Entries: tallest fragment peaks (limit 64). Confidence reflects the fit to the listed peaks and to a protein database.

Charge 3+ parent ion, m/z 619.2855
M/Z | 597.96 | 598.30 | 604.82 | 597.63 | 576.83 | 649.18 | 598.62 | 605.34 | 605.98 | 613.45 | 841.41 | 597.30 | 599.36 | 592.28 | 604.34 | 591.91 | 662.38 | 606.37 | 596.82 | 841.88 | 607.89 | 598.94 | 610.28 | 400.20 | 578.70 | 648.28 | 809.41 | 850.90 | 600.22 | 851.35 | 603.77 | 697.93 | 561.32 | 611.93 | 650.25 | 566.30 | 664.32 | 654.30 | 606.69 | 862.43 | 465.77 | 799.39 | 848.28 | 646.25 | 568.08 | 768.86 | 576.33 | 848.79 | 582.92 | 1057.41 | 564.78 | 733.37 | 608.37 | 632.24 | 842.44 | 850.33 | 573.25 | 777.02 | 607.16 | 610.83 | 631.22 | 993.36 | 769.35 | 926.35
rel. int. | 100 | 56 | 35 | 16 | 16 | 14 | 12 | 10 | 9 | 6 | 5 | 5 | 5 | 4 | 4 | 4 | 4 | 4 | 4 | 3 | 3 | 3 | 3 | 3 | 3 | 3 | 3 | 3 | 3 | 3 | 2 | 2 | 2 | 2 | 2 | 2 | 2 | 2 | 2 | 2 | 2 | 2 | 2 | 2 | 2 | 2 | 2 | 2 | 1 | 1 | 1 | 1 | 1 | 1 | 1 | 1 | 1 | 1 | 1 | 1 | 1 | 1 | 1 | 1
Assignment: [TMTpro]-QQTHMM[Oxidation]DVM[Oxidation]QDR
Confidence: 85%
Chemical formula: C67[13C]7H123N21[15N]2O26S3; Calculated mass: 1854.8347 Da; Precursor mass error: -0.0 ppm; Bond coverage: 4 of 11; Protein: Clusterin (CLU, A0A5F7ZJ02); Protein positions: 208-219; Residues whose order the peaks leave open: Q1-Q2, H4-D7, V8-D11
Peak annotations: 597.96 [y9²⁺], 648.28 [y10²⁺], 561.32 [b2], 662.38 [b3], 596.82 [b7²⁺], 841.41 [b11²⁺]

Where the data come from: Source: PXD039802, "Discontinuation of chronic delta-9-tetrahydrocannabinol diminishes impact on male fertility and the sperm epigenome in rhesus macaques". The sample was obtained from Macaca mulatta. Sample details: run type: fraction series; material: seminal fluid; mixed conditions: pre-THC, moderate THC, heavy THC and post-discontinuation samples plus pooled reference. Digestion: trypsin. MS/MS acquired on Orbitrap Fusion. Expect fragment mass errors of up to 0.5 m/z.